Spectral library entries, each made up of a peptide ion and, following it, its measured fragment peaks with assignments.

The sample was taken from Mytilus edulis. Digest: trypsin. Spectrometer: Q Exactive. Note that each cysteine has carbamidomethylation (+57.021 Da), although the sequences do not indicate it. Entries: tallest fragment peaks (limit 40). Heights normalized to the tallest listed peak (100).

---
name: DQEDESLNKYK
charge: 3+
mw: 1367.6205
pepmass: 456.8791
mz_values: [102.0548,110.0710,115.0499,120.0804,129.1017,130.0858,133.0602,136.0751,147.1121,173.1275,175.1180,181.0603,185.1639,199.0701,200.1388,201.1229,217.0811,226.1172,227.0656,229.0925,243.1449,244.0918,244.1652,245.0746,310.1751,376.7170,406.2068,432.2329,438.2695,552.3123,554.2607,585.2706,590.3071,629.3950,665.3962,700.2953,752.4263,776.3815,813.3787,927.4187]
intensity_values: [39,57,14,56,100,33,79,35,43,29,39,21,13,22,15,15,31,22,36,22,23,18,14,23,37,14,15,28,21,44,14,42,19,16,19,35,35,19,14,25]
assignment: ["imm(E)",null,null,null,"y1-H2O","y1-NH3",null,"imm(Y)","y1",null,null,null,null,null,null,null,null,null,"b2-NH3",null,null,"b2",null,null,"y2","y6 2+","internal-NKY","y7-H2O 2+","y3","y4",null,null,null,null,"y5",null,"y6",null,null,null]
Reliability: confident, 99%

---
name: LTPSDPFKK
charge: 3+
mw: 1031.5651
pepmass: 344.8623
mz_values: [72.0811,74.0604,84.0809,86.0966,100.1122,120.0805,125.1071,129.1019,130.0859,136.0754,142.1222,147.1124,152.1065,157.0966,169.1326,173.1281,175.1180,185.0914,185.1644,187.1436,201.1231,215.1382,217.1331,226.1176,244.1658,245.1284,260.1671,260.1959,275.2083,276.1710,282.1080,288.2015,300.1175,373.2228,409.7227,422.2751,475.3044,519.3271,575.3354,721.3863]
intensity_values: [10,6,34,100,4,18,6,39,14,4,18,18,10,6,7,5,9,5,5,24,5,11,8,5,5,8,4,7,7,6,7,7,16,6,6,5,5,22,7,10]
assignment: [null,"y1 2+","imm(K-NH3)","imm(L/I)",null,"imm(F)",null,"y1-H2O","y1-NH3",null,null,"y1",null,"internal-PS-CO",null,null,null,"internal-PS",null,"a2",null,"b2","internal-PF-CO",null,null,"internal-PF","y4 2+",null,"y2","internal-FK","internal-PSD-H2O",null,"internal-PSD","internal-PFK","y7 2+","y3",null,"y4",null,"y6"]
Reliability: confident, 99%

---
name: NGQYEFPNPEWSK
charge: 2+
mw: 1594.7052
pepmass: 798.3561
mz_values: [110.0707,120.0802,129.1016,130.0856,136.0752,147.1120,159.0910,172.0706,175.1182,186.0869,186.1228,197.1279,212.1020,213.0858,227.1027,234.1436,247.1072,266.0762,272.1703,275.1010,283.1022,293.1115,300.1294,401.1432,413.1801,420.2221,421.1721,423.2114,438.1939,607.2568,646.3175,743.3380,760.3563,857.4124,992.4744,993.4625,1004.4851,1133.5302,1296.5852,1335.6058]
intensity_values: [22,15,30,8,51,23,9,17,10,7,6,7,22,7,28,9,8,9,7,6,40,6,39,8,18,25,8,7,16,6,92,9,9,100,8,6,51,18,33,7]
assignment: [null,"imm(F)","y1-H2O","y1-NH3","imm(Y)","y1","imm(W)","b2",null,"internal-GQ",null,null,"internal-PN",null,"internal-PE","y2",null,null,null,"internal-YE-H2O","b3-NH3","internal-YE","b3",null,"internal-PEW","y3","internal-QYE",null,"internal-PNPE",null,"y5","y6-NH3","y6","y7",null,null,"y8","y9","y10",null]
Reliability: confident, 99%